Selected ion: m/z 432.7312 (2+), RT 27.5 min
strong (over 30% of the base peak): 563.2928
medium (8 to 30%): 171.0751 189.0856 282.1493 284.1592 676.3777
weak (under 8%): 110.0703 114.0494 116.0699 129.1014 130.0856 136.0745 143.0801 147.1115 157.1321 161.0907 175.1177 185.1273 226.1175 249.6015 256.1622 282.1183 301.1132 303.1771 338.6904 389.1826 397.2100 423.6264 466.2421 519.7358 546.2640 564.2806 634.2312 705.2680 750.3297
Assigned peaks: y1 +R 175.1177, y2 +Q 303.1771, y3 +Y 466.2421, y4 +P 563.2928, y4++ 282.1493, y5 +L 676.3777, y5++ 338.6904, b2 +ST 189.0856, y4-NH3 546.2640, b2-H2O 171.0751, b3-H2O 284.1592, a2 161.0907, int PYQ 389.1826, imm(Y) 136.0745
Possible sequences:
  STLPYQR (confident)
Precursor error: -2.6 ppm
Matched intensity: 79%
Bonds covered: 5 of 6
Observed mass: 863.448 Da
Residues whose order the peaks leave open: S1-T2

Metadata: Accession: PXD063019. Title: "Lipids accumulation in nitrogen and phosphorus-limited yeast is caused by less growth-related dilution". Species in the dataset: Yarrowia lipolytica and Rhodotorula toruloides. The sample: strain: IFO0880; material: cells; method: label-free data-dependent acquisition, Orbitrap Fusion Lumos. Proteins were cut into peptides with trypsin. MS2 fragmentation method: HCD.